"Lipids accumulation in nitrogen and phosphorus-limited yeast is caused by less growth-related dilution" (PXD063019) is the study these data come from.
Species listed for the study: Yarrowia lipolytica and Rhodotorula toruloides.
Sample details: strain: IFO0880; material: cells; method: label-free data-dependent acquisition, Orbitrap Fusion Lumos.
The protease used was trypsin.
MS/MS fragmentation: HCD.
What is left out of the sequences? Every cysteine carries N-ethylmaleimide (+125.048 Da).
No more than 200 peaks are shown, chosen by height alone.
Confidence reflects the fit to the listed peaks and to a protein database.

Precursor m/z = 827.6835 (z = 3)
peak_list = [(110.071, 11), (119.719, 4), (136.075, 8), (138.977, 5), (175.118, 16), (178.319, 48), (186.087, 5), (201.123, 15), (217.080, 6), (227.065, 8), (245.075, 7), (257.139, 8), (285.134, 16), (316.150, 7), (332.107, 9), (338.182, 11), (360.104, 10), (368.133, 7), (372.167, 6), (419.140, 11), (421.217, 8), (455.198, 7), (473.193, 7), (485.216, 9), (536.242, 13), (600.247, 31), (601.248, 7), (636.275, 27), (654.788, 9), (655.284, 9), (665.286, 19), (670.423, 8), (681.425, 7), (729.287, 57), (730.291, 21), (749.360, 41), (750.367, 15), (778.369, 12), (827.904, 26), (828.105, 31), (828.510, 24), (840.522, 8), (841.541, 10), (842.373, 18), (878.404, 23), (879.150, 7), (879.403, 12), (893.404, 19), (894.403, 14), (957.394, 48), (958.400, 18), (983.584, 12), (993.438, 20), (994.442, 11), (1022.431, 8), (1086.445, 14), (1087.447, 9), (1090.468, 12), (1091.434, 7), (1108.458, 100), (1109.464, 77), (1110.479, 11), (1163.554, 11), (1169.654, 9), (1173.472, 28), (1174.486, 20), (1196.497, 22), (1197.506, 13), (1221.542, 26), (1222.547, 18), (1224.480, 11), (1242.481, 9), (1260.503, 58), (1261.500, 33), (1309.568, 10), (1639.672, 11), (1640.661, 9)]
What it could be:
* HFSTYLEDDISSEDIEDM(+15.99)YR [0.99]
PTMs: oxidation on M18; Molecular formula: C106H153N25O42S; Calculated mass: 2480.0326 Da; Error: -1.6 ppm; Matched intensity: 75%; Backbone bonds with an ion: 17 of 19; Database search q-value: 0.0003; Neutral mass: 2480.029 Da
Interpreted peaks: 175.118 (y1), 338.182 (y2), 485.216 (y3), 600.247 (y4), 729.287 (y5), 842.373 (y6), 957.394 (y7), 1086.445 (y8), 1173.472 (y9), 1260.503 (y10), 285.134 (b2), 372.167 (b3), 636.275 (b5), 749.360 (b6), 878.404 (b7), 993.438 (b8), 1108.458 (b9), 1221.542 (b10), 654.788 (b11^2), 1639.672 (b14), 421.217 (y3-CH4SO), 536.242 (y4-CH4SO), 665.286 (y5-CH4SO), 778.369 (y6-CH4SO), 893.404 (y7-CH4SO), 1242.481 (y10-H2O), 455.198 (b4-H2O), 257.139 (a2), 201.123 (internal IS), 217.080 (internal SE), 227.065 (internal ED-H2O), 245.075 (internal ED), 316.150 (internal DIS), 332.107 (internal SED), 360.104 (internal EDD), 419.140 (internal SSED), 110.071 (H immonium), 136.075 (Y immonium), 601.248 (y4 iso1), 655.284 (b11^2 iso1), 730.291 (y5 iso1), 750.367 (b6 iso1), 879.403 (b7 iso1), 894.403 (y7-CH4SO iso1), 958.400 (y7 iso1), 994.442 (b8 iso1), 1087.447 (y8 iso1), 1109.464 (b9 iso1), 1222.547 (b10 iso1), 1261.500 (y10 iso1), 1640.661 (b14 iso1)